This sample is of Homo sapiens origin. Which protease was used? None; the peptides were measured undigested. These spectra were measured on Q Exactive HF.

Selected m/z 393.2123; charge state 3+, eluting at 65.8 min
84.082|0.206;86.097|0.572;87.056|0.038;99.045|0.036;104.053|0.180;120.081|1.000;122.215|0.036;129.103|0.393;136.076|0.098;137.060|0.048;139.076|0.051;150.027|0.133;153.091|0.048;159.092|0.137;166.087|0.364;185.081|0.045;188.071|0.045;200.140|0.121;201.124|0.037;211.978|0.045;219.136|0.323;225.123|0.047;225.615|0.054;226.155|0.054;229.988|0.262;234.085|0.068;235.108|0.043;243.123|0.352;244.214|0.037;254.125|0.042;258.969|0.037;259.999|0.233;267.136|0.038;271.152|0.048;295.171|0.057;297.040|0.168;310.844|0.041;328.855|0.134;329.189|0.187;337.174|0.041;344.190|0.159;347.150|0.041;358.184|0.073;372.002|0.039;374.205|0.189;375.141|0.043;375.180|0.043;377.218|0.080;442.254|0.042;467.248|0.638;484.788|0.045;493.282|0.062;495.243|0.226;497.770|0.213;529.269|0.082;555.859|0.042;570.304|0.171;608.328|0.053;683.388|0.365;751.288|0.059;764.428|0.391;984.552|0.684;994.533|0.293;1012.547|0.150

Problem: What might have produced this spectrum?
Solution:
  NRSHLRFTF, 0.99

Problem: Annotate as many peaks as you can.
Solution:
  120.081 imm. F
  984.552 a8
  467.248 a4
  86.097 imm. L/I
  764.428 b6
  683.388 y5
  166.087 y1
  994.533 b8-H2O
  495.243 b4
  497.770 b8-H2O^2
  374.205 b6-NH3^2
  570.304 y4
  1012.547 b8
  358.184 b3
  608.328 b5
  271.152 b2
  254.125 b2-NH3
  267.136 y2
  87.056 a1

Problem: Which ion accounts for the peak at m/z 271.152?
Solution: The peak at m/z 271.152 belongs to b2, i.e. the first 2 residues (NR), charge 1+.

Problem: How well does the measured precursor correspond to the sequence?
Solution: That is an error of -0.1 ppm, since the calculated m/z is 393.2124.